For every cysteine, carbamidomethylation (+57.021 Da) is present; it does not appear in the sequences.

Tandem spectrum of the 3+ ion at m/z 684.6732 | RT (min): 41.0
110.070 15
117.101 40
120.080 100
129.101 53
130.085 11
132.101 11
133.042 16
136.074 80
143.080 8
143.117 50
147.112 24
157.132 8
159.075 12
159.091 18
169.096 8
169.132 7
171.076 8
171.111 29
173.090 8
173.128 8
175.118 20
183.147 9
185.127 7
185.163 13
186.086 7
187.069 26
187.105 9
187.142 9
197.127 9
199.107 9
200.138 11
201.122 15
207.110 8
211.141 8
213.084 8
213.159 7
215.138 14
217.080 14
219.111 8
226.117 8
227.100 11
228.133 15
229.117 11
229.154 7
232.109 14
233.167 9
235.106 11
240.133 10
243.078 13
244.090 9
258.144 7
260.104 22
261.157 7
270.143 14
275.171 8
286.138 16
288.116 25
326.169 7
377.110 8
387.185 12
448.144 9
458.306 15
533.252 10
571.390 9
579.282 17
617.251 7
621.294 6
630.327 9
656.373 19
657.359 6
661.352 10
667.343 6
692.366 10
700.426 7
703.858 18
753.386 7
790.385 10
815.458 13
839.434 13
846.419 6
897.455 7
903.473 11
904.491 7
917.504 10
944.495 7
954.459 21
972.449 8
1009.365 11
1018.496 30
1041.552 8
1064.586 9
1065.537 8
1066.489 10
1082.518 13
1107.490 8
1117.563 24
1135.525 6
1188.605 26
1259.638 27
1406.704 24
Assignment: VCTDAVFAAVDLEKEEGAK
ID confidence: 0.99
Modifications: only the fixed ones
Monoisotopic mass: 2050.9881 Da
Precursor mass error: +4.7 ppm
Cleavages seen: 14 of 18
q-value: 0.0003
Fragment assignments: 147.11: y1 | 275.17: y3 | 533.25: y5 | 661.35: y6 | 790.39: y7 | 903.47: y8 | 1018.50: y9 | 1117.56: y10 | 1188.61: y11 | 1259.64: y12 | 630.33: y12++ | 1406.70: y13 | 703.86: y13++ | 753.39: y14++ | 846.42: y16++ | 260.10: b2 | 129.10: y1-H2O | 130.09: y1-NH3 | 200.14: y2-H2O | 201.12: y2-NH3 | 258.14: y3-NH3 | 387.19: y4-NH3 | 232.11: a2 | 286.14: int DAV | 288.12: int TDA | 377.11: int CTD | 448.14: int CTDA | 120.08: imm. F | 133.04: imm. C(cam)

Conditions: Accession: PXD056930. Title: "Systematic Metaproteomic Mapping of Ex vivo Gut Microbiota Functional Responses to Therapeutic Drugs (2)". Recorded for this sample: organism: human gut metagenome; material: feces (ex vivo cultured gut microbiota). Peptides were produced with trypsin as the protease. Note that the data were acquired on Orbitrap Exploris 480 with HCD fragmentation.